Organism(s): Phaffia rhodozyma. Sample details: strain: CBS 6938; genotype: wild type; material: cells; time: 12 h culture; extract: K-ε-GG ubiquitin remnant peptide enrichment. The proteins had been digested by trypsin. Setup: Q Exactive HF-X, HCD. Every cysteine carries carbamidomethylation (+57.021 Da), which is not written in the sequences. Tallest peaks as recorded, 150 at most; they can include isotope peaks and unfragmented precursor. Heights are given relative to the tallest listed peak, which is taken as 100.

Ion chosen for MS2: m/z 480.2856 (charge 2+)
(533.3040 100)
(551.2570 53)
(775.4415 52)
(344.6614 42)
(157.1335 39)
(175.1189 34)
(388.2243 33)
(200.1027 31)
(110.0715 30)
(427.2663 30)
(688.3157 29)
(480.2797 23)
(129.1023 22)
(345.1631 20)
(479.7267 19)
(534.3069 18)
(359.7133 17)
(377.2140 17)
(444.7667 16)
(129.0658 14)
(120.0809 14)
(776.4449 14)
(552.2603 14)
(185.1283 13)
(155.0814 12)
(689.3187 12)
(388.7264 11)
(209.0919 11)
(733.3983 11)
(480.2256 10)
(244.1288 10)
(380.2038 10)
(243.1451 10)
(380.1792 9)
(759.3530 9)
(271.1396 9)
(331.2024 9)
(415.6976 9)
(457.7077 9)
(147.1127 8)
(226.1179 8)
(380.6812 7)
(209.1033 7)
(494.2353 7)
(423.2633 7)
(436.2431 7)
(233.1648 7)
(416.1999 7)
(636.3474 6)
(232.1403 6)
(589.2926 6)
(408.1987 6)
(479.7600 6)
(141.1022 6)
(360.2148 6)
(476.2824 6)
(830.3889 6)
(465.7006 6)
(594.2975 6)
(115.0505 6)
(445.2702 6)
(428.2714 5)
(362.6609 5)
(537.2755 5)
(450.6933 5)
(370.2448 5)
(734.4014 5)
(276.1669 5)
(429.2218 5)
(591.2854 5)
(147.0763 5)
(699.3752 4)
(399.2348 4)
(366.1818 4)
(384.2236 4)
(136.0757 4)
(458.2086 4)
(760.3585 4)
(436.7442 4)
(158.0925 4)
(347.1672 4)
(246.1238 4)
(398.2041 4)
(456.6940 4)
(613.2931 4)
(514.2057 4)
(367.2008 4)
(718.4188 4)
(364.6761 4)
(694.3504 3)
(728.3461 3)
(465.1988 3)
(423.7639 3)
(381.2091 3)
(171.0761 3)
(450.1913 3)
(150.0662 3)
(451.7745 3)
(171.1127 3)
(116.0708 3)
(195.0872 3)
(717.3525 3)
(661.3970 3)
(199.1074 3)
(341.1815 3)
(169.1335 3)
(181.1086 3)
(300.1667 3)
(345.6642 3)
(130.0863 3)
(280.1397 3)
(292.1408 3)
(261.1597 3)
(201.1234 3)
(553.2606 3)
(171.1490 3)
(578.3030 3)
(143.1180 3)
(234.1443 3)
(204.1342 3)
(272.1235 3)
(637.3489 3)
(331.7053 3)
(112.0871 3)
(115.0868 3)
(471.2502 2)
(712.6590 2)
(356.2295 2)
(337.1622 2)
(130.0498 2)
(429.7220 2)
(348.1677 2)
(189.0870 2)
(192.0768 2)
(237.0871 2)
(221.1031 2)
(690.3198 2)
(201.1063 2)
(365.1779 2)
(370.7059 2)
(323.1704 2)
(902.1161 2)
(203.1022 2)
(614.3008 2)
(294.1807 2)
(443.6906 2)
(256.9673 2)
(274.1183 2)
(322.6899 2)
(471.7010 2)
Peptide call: ALK(gg)GVTTR
Posterior probability: 99%
Modified residues: a diglycine remnant of ubiquitin on K3
Elemental formula: C40H74N14O13
Theoretical neutral mass: 958.5560 Da
Intensity explained: 32%
Protein match: Uncharacterized conserved protein (A0A0F7SUZ1)
Position in protein: 228-235
Organism: Phaffia rhodozyma
Precursor neutral mass: 958.557 Da
Residues whose order the peaks leave open: none
Assigned peaks:
* 175.1189 = y1+
* 276.1669 = y2+
* 377.2140 = y3+
* 476.2824 = y4+
* 533.3040 = y5+
* 775.4415 = y6+
* 388.2243 = y6++
* 444.7667 = y7++
* 185.1283 = b2+
* 427.2663 = b3+
* 158.0925 = y1-NH3+
* 384.2236 = b7-H2O++
* 157.1335 = a2+
* 399.2348 = internal-K(gg)GV
* 112.0871 = immonium R-NH3
* 388.7264 = y6++ isotope
* 428.2714 = b3+ isotope
* 445.2702 = y7++ isotope
* 534.3069 = y5+ isotope
* 776.4449 = y6+ isotope